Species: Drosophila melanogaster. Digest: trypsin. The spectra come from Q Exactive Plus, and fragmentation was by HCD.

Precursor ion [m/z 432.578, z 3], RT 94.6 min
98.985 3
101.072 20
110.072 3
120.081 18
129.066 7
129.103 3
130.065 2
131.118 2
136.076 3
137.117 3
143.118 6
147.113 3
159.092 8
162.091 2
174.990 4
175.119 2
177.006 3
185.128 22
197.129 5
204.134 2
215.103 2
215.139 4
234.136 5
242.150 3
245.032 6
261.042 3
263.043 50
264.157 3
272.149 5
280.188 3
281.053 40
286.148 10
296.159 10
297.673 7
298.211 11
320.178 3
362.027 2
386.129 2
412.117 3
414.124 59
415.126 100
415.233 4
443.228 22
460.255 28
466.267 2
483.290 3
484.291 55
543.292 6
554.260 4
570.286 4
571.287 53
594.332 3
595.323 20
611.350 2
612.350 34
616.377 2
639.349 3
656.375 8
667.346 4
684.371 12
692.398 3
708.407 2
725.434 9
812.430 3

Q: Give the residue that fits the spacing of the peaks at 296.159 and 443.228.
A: A gap of 147.069 fits phenylalanine (F), residue mass 147.068.

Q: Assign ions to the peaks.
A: 101.072 immonium Q, 120.081 immonium F, 159.092 immonium W, 185.128 y1, 234.136 y3-NH3++, 242.150 int QL, 286.148 b4++, 296.159 b2, 298.211 y2, 415.233 a3, 443.228 b3, 484.291 y3, 543.292 a4, 554.260 b4-NH3, 571.287 b4, 595.323 y4-NH3, 612.350 y4, 656.375 a5, 667.346 b5-NH3, 684.371 b5, 708.407 y5-NH3, 725.434 y5, 812.430 b6

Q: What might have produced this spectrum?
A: R(+10)EFQLQWLR(+10) (confidence 0.99)

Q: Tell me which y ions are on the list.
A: y1, y2, y3, y4 and y5.